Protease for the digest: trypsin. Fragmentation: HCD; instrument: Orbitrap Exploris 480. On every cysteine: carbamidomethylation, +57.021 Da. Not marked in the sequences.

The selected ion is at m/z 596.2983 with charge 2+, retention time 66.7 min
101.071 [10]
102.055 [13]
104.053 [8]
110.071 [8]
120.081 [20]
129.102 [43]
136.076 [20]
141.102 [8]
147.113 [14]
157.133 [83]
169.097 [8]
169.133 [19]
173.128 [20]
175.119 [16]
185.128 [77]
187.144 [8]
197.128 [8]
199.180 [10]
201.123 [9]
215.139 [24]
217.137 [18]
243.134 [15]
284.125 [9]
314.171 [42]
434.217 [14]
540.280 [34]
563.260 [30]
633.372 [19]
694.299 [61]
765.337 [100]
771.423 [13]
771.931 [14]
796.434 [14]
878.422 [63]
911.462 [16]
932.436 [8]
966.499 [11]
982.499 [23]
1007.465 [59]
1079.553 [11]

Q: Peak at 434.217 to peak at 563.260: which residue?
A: The gap amounts to 129.043; the matching residue is glutamate (E) at residue mass 129.043.

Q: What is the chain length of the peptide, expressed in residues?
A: Residue count: 10.

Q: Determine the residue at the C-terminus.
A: The residue is arginine (R).

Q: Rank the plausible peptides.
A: ALELAMECVR
ID confidence: 99%

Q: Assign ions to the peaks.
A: [(765.34, "y6"), (157.13, "a2"), (185.13, "b2"), (878.42, "y7"), (694.30, "y5"), (1007.47, "y8"), (314.17, "b3"), (563.26, "y4"), (215.14, "int(LE-CO)"), (175.12, "y1"), (243.13, "int(LE)"), (434.22, "y3"), (102.06, "imm. E"), (104.05, "imm. M")]

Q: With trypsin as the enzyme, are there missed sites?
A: Zero missed sites.

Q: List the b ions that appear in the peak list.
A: b2 and b3.